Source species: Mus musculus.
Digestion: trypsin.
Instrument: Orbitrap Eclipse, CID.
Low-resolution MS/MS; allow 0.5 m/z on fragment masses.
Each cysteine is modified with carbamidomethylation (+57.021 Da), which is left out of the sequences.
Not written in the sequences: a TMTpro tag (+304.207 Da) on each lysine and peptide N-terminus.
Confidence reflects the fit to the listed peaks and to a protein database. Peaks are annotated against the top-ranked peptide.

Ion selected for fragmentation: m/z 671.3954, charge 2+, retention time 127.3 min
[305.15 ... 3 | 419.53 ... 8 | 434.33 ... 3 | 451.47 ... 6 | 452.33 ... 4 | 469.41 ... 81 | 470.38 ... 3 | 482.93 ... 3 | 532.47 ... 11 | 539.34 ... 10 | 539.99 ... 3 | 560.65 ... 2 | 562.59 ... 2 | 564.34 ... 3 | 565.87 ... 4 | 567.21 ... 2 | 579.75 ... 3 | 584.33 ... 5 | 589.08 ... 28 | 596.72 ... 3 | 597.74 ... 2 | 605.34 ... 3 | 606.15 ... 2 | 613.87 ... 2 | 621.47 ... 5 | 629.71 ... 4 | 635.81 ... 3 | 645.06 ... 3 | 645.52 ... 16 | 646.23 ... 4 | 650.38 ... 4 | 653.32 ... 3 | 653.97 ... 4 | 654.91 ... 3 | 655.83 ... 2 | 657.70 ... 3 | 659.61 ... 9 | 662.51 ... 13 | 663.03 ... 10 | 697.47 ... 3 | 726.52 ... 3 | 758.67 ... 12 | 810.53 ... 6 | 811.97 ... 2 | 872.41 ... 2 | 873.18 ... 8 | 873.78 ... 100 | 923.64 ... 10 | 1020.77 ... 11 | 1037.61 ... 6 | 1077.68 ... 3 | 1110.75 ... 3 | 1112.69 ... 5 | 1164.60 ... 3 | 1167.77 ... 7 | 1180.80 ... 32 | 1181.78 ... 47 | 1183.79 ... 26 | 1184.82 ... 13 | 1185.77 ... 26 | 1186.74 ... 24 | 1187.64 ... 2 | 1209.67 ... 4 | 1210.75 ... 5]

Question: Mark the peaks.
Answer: 469.41 y3 +FFR; 584.33 y4 +D; 697.47 y5 +I; 810.53 y6 +L; 923.64 y7 +L; 532.47 b2 +NL; 645.52 b3 +L; 758.67 b4 +I; 873.78 b5 +D; 1020.77 b6 +F; 1167.77 b7 +F; 662.51 p-H2O 2+; 470.38 y3 iso1

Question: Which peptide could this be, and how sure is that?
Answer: NLLIDFFR - secure

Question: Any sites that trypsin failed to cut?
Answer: The peptide contains none.

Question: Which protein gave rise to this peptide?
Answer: Ribosome production factor 2 homolog (Rpf2, Q9JJ80), residues 161 to 168.

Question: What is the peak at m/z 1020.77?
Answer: Peak at m/z 1020.77, assigned b6: the first 6 residues (NLLIDF), charge 1+.